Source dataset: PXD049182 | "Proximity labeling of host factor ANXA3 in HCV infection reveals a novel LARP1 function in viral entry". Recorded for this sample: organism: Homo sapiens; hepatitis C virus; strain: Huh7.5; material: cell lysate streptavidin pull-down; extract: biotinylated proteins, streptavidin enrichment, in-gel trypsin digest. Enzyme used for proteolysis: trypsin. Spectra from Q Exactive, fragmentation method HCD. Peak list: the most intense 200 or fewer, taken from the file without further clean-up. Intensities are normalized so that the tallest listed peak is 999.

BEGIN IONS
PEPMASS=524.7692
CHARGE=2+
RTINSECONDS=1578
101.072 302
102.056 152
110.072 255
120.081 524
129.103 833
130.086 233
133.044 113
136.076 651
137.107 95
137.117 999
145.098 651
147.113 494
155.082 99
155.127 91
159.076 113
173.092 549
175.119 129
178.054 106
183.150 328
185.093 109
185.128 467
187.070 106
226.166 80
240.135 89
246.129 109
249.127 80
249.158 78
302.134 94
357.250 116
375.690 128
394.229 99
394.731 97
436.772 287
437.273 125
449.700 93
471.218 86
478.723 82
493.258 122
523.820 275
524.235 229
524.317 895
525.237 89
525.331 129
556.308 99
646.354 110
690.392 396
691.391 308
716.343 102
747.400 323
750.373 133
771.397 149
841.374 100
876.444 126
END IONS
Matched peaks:
185.128  y1
646.354  y5
747.400  y6
876.444  y7
173.092  b2
302.134  b3
155.082  b2-H2O
145.098  a2
101.072  Imm-Q
102.056  Imm-E
136.076  Imm-Y
Interpretation: TAETGYIQR[+10.0083]
How sure: confident
Mods: a heavy SILAC label on R9; Calculated mass: 1047.5224 Da; Mass error: +1.3 ppm; Explained intensity: 28%; From protein: DNA-directed RNA polymerase II subunit RPB1 (POLR2A, P24928); Observed mass: 1047.524 Da; Order taken from the database: T1-A2, G5-Q8